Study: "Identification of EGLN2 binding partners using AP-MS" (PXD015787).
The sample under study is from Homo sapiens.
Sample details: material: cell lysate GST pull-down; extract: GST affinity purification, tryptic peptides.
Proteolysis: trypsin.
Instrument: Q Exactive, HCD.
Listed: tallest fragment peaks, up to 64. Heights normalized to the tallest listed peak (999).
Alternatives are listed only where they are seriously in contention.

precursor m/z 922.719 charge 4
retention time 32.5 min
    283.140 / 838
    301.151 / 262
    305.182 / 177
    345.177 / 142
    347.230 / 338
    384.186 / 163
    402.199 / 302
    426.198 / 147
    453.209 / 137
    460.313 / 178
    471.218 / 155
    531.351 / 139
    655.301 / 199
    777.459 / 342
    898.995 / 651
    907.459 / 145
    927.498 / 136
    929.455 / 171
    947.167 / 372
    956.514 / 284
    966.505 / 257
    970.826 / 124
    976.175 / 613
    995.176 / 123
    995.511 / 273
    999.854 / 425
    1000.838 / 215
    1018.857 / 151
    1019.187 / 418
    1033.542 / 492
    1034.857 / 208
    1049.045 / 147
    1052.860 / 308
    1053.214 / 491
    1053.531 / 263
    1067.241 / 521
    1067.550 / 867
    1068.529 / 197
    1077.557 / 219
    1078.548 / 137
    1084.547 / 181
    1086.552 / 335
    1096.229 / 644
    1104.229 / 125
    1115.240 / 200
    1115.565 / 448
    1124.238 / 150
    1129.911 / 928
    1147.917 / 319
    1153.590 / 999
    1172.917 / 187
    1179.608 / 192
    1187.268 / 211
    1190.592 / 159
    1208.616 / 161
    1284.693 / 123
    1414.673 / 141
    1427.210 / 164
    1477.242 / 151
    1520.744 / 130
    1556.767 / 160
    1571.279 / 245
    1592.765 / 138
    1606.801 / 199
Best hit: no peptide assigned